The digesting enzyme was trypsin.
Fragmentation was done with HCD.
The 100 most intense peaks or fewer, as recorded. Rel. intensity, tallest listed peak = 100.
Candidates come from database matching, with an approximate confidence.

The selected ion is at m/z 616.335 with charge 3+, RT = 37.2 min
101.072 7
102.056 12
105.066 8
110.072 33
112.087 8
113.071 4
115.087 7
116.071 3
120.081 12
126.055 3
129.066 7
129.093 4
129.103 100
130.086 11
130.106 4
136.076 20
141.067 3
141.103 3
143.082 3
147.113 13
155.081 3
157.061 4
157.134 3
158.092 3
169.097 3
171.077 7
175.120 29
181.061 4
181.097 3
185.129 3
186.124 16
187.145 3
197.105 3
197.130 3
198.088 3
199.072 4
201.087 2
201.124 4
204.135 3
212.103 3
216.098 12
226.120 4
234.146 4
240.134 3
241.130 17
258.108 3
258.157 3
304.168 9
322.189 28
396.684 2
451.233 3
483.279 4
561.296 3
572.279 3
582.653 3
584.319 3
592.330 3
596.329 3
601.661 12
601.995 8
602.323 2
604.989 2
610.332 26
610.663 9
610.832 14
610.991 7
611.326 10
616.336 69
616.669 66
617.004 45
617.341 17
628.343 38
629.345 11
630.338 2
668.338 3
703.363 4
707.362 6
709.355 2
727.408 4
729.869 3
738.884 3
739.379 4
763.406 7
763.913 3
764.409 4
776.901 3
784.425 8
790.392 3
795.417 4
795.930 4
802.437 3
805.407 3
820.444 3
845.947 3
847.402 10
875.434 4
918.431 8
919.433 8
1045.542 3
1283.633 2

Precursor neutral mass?
1845.983 Da, found by subtracting 1.00728 from the m/z and multiplying the difference by 3.

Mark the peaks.
y1 +R at 175.120, y2 +F at 322.189, y3 +E at 451.233, y3 2+ at 226.120, y4 2+ +R at 304.168, y11 2+ at 610.332, y13 2+ +AD at 703.363, y14 2+ +A at 738.884, y15 2+ +L at 795.417, y16 3+ +R at 582.653, b2 +TR at 258.157, b3 2+ +L at 186.124, b6 +AAD at 628.343, b7 +V at 727.408, b8 +G at 784.425, b15 2+ at 763.406, y1-NH3 at 158.092, y6-NH3 at 790.392, y7-NH3 at 847.402, y8-NH3 at 918.431, y9-H2O at 1045.542, y14-H2O 2+ at 729.869, b2-NH3 at 241.130, b6-NH3 at 611.326, b10-H2O 2+ at 483.279, prec 3+ at 616.336, internal-AAD at 258.108, imm. E at 102.056, imm. R-NH3 at 112.087, imm. F at 120.081, y11 2+ isotope at 610.832, prec 3+ isotope at 616.669, prec 3+ 2nd isotope at 617.004, prec 3+ 3rd isotope at 617.341, b6 isotope at 629.345, y14 2+ isotope at 739.379, b15 2+ isotope at 763.913, b15 2+ 2nd isotope at 764.409, y8-NH3 isotope at 919.433

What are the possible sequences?
* TRLAADVGKAGAEREFR, probability 0.99